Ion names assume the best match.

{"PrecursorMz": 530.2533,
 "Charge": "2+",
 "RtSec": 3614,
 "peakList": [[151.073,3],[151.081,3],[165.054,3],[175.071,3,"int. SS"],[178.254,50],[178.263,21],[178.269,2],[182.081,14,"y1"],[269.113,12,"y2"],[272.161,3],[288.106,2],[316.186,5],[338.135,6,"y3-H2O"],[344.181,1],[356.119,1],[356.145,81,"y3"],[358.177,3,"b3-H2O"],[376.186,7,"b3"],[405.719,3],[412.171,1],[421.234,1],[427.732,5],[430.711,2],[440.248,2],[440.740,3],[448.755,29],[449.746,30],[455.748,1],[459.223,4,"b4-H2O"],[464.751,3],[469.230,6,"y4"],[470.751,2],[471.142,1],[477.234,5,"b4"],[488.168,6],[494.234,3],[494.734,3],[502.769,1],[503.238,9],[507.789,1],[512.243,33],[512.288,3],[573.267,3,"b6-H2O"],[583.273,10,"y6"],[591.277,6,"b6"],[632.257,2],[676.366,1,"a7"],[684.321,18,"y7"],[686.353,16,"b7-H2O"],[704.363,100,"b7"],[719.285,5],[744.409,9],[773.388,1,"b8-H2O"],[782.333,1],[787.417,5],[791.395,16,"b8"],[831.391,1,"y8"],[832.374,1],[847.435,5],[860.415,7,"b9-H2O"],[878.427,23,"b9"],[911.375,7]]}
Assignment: EVFTGGISSY
Confidence: high, 99%
Mods: none; Molecular formula: C48H70N10O17; Precursor mass error: +0.0 ppm; Explained intensity: 56%; Backbone bonds with an ion: 7 of 9; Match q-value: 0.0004; Organism: Homo sapiens

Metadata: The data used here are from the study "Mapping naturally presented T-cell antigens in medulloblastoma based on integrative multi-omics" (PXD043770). The sample under study is from Homo sapiens. The sample: material: brain tumor tissue; clinical group: medulloblastoma; extract: HLA class I immunoprecipitation (W6/32). Protease treatment was omitted before the peptides were measured. Setup: Orbitrap Fusion Lumos, CID.